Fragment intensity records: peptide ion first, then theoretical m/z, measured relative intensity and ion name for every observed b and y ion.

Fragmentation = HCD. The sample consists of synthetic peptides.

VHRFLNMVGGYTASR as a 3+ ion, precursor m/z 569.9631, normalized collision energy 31
175.119 / 37 y1
237.135 / 31 b2
262.151 / 13 y2
270.656 / 8 b4++
299.153 / 9 y5++
327.198 / 25 b5++
333.188 / 47 y3
384.219 / 415 b6++
393.236 / 13 b3
405.709 / 9 y8++
434.236 / 116 y4
449.739 / 393 b7++
499.274 / 92 b8++
527.784 / 25 b9++
540.304 / 12 b4
556.295 / 28 b10++
597.299 / 52 y5
653.388 / 32 b5
654.321 / 127 y6
711.342 / 1000 y7
736.377 / 77 y13++
767.431 / 201 b6
804.907 / 33 y14++
810.410 / 163 y8
898.472 / 204 b7
941.451 / 28 y9
997.540 / 23 b8
1054.562 / 8 b9
1055.494 / 16 y10
1111.583 / 12 b10

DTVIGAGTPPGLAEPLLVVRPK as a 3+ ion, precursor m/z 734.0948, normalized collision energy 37
147.113 / 48 y1
217.082 / 242 b2
244.166 / 45 y2
316.150 / 171 b3
400.267 / 41 y3
429.234 / 11 b4
461.316 / 24 y8++
486.256 / 9 b5
499.335 / 62 y4
557.293 / 13 b6
598.404 / 91 y5
694.935 / 138 y13++
711.488 / 89 y6
743.461 / 1000 y14++
921.624 / 400 y8
1050.667 / 89 y9
1121.704 / 125 y10
1234.788 / 18 y11
1291.810 / 58 y12
1388.862 / 178 y13
1485.915 / 97 y14

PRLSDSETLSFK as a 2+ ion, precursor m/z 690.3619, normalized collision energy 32
147.113 / 1000 y1
254.161 / 295 b2
294.181 / 904 y2
381.213 / 990 y3
443.717 / 242 b8++
494.297 / 89 y4
543.775 / 223 b10++
569.304 / 792 b5
595.345 / 241 y5
656.336 / 62 b6
785.379 / 453 b7
811.420 / 382 y7
886.427 / 582 b8
999.511 / 818 b9
1086.543 / 844 b10
1126.563 / 204 y10
1233.611 / 500 b11

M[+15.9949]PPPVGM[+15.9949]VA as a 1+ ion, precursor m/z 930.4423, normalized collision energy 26
245.095 / 23 b2
336.159 / 9 y3
342.148 / 49 b3
439.201 / 9 b4
538.269 / 86 b5
589.301 / 49 y6
595.291 / 37 b6
686.354 / 1000 y7
742.326 / 39 b7
783.407 / 138 y8
841.395 / 78 b8

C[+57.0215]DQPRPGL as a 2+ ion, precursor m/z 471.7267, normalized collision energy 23
132.102 / 16 y1
189.123 / 4 y2
270.169 / 6 y5++
276.065 / 299 b2
286.176 / 167 y3
329.142 / 11 b5++
334.198 / 11 y6++
377.669 / 7 b6++
404.123 / 271 b3
406.179 / 23 b7++
442.277 / 54 y4
501.176 / 3 b4
539.330 / 1000 y5
657.277 / 124 b5
667.389 / 313 y6
782.416 / 124 y7
811.352 / 13 b7

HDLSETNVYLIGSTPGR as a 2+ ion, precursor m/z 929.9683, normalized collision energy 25
175.119 / 48 y1
232.140 / 18 y2
253.093 / 943 b2
329.193 / 384 y3
366.177 / 399 b3
430.241 / 146 y4
453.209 / 193 b4
517.273 / 113 y5
574.294 / 1000 y6
582.252 / 312 b5
683.299 / 135 b6
687.378 / 414 y7
797.342 / 174 b7
800.462 / 354 y8
896.411 / 575 b8
963.526 / 709 y9
1059.474 / 267 b9
1062.594 / 159 y10
1172.558 / 267 b10
1176.637 / 265 y11
1277.685 / 321 y12
1285.642 / 495 b11
1342.664 / 67 b12
1406.727 / 188 y13
1429.696 / 66 b13
1493.759 / 431 y14
1530.743 / 82 b14
1606.844 / 469 y15
1721.870 / 187 y16

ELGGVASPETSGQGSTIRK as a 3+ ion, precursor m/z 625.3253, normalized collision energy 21
147.113 / 1 y1
243.134 / 76 b2
300.155 / 7 b3
331.203 / 2 y6++
357.177 / 10 b4
423.743 / 2 y8++
456.245 / 35 b5
467.259 / 3 y9++
517.783 / 6 y10++
527.282 / 8 b6
582.304 / 15 y11++
604.378 / 2 y5
614.314 / 9 b7
630.831 / 254 y12++
661.399 / 3 y6
674.347 / 400 y13++
709.865 / 1000 y14++
711.367 / 47 b8
759.400 / 83 y15++
787.910 / 65 y16++
816.421 / 452 y17++
846.479 / 2 y8
872.963 / 4 y18++
933.511 / 3 y9
1034.559 / 2 y10
1260.654 / 2 y12

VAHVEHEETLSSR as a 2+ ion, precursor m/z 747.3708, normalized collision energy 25
175.119 / 34 y1
262.151 / 19 y2
308.172 / 426 b3
349.183 / 61 y3
407.240 / 249 b4
462.267 / 28 y4
479.733 / 12 y8++
536.283 / 217 b5
563.315 / 76 y5
593.789 / 67 y10++
662.318 / 1000 y11++
673.342 / 84 b6
692.357 / 89 y6
697.837 / 226 y12++
802.384 / 58 b7
821.400 / 131 y7
931.427 / 49 b8
958.459 / 329 y8
1032.474 / 14 b9
1087.501 / 479 y9
1145.559 / 28 b10
1186.570 / 287 y10
1232.591 / 13 b11
1323.629 / 20 y11